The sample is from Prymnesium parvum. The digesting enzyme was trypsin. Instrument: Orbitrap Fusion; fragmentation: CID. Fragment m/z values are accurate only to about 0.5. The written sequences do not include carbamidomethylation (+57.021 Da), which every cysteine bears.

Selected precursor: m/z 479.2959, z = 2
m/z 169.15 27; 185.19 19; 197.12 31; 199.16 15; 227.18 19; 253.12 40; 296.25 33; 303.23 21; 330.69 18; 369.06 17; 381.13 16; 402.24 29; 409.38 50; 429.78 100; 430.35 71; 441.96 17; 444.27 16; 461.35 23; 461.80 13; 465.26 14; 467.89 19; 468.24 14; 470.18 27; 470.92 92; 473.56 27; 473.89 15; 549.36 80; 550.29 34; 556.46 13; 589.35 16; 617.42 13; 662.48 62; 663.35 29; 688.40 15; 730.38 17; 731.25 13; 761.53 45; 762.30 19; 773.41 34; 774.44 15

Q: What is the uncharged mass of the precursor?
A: The m/z less the proton mass (1.00728), all multiplied by 2, is 956.577 Da.

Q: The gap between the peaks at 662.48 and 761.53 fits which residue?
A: The residue matching the gap of 99.05 is valine (V), residue mass 99.07.

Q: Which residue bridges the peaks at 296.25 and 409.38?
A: Delta = 113.13; match: leucine or isoleucine (L/I) (residue mass 113.08).

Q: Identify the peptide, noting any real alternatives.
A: VPVIFVAGR, probability 99%

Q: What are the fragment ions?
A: a2 = 169.15, b2 = 197.12, b3 = 296.25, y3 = 303.23, y4 = 402.24, b4 = 409.38, y8^2 = 429.78, y5 = 549.36, y5 M+1 = 550.29, b5 = 556.46, y6 = 662.48, y6 M+1 = 663.35, y7 = 761.53

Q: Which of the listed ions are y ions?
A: y3, y4, y5, y6, y7 and y8.